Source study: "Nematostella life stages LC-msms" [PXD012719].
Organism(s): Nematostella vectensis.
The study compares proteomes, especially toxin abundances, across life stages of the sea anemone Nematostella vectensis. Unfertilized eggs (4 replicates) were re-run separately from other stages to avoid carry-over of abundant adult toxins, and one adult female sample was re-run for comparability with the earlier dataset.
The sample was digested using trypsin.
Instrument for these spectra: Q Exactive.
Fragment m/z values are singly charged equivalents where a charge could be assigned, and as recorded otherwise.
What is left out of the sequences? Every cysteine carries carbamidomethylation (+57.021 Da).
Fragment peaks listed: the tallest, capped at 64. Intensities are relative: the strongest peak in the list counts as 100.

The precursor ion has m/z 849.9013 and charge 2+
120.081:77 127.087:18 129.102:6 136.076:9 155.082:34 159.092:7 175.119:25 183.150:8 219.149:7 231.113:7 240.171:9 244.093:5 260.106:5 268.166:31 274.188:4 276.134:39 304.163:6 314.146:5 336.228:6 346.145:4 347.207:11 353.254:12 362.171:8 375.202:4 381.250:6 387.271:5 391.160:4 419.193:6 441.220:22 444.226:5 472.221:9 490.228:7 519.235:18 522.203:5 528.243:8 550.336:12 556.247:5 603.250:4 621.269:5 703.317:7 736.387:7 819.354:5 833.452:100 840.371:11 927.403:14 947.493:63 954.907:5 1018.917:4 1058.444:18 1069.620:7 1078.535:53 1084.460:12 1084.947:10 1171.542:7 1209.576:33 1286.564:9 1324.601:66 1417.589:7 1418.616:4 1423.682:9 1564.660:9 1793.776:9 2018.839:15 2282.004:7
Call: AGFVDMMNPGEYLVR
Confidence: near certain
Theoretical neutral mass: 1697.7905 Da
Intensity explained: 63%
Bond coverage: 10 of 14
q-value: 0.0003
Protein match: Uncharacterized protein (NEMVEDRAFT_v1g243138, A7S650)
Position in protein: 143-157
Species: Nematostella vectensis
Neutral mass: 1697.788 Da
Annotated peaks: 175.119 (y1) | 274.188 (y2) | 387.271 (y3) | 550.336 (y4) | 833.452 (y7) | 947.493 (y8) | 1078.535 (y9) | 1209.576 (y10) | 1324.601 (y11) | 1423.682 (y12) | 276.134 (b3) | 375.202 (b4) | 490.228 (b5) | 621.269 (b6) | 472.221 (b5-H2O) | 347.207 (a4) | 127.087 (int PG-CO) | 155.082 (int PG) | 304.163 (int GFV) | 346.145 (int VDM) | 362.171 (int FVD) | 419.193 (int GFVD) | 120.081 (imm F) | 136.076 (imm Y)